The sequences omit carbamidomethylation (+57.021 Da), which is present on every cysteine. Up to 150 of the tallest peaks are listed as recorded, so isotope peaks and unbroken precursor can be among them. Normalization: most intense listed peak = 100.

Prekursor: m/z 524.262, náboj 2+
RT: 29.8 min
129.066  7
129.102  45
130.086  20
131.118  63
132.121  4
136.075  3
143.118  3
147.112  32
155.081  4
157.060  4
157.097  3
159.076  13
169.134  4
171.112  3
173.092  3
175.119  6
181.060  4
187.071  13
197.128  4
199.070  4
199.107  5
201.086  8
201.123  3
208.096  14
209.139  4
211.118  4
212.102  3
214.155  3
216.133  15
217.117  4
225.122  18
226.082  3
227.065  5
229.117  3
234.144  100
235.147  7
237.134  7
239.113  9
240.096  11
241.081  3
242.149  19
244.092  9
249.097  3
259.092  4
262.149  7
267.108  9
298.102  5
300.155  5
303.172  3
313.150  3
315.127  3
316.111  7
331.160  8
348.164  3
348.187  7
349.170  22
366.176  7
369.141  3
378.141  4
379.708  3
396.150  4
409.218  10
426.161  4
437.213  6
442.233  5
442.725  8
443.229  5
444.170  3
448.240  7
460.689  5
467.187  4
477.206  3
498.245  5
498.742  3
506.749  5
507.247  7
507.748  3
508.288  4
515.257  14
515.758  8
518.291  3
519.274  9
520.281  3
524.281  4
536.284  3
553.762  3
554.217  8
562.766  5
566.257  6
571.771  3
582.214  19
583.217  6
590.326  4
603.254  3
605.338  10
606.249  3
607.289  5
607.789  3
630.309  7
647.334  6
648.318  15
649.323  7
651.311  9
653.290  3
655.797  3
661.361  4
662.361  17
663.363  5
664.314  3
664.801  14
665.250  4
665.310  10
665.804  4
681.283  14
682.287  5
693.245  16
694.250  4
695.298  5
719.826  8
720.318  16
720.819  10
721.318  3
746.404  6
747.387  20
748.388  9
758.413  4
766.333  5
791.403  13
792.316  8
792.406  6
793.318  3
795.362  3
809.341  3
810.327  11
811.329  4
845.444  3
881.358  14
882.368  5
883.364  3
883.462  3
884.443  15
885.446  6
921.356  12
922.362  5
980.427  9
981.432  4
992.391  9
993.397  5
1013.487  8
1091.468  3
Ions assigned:
  175.12 y1
  262.15 y2
  409.22 y3
  508.29 y4
  605.34 y5
  303.17 y5++
  662.36 y6
  791.40 y7
  239.11 b2-H2O
  240.10 b2-NH3
  369.14 b3-NH3
  426.16 b4-NH3
  515.26 precursor-H2O++
  515.76 precursor-H2O++ isotope
  663.36 y6 isotope
  792.41 y7 isotope
Putative peptide: QQEGPVFSR
Conf.: fairly confident, 90%
Theoretical neutral mass: 1046.5145 Da
Bond coverage: 7 of 8
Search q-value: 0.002
Organism: Mus musculus
Measured neutral mass: 1046.509 Da
Order not fixed by the main ion series: none
Probable second peptide in the scan: LSSPATLNSR (2+), giving b2 201.12, y5 590.33, y6 661.36, y7 758.41, y8 845.44

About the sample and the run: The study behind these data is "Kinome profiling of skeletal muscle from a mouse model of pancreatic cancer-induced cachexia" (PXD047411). The sample originates from Mus musculus. Recorded for this sample: strain: C57BL/6J; material: quadriceps muscle; extract: multiplexed kinase inhibitor bead enrichment. Enzyme used for proteolysis: trypsin. Mass spectrometer Q Exactive HF, fragmentation HCD.